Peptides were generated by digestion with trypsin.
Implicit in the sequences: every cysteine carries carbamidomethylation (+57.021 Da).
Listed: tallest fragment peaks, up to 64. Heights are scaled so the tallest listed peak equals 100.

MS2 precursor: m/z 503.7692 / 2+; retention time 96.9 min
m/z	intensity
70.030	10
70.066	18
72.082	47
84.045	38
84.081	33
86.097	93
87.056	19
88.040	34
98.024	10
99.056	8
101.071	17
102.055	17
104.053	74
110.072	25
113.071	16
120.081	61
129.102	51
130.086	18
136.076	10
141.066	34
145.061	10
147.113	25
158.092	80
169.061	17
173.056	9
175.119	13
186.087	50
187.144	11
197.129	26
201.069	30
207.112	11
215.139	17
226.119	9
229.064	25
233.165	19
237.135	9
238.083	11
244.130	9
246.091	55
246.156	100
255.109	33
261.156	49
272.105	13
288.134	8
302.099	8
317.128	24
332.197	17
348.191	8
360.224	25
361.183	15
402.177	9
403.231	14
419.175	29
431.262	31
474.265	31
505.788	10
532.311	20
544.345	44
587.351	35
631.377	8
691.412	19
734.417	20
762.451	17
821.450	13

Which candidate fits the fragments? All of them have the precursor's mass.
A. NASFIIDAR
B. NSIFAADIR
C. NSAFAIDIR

Final answer: A, NASFIIDAR. The counts of b and y ions that match are 8 for A, 3 for B and 4 for C.

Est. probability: 99%
Fragment annotation: y1 at 175.12, y2 at 246.16, y3 at 361.18, y4 at 474.27, y5 at 587.35, y6 at 734.42, y7 at 821.45, b2 at 186.09, b2-NH3 at 169.06, b3-H2O at 255.11, b4-H2O at 402.18, a1 at 87.06, a2 at 158.09, int SFI at 348.19, Imm-L/I at 86.10, Imm-D at 88.04, Imm-F at 120.08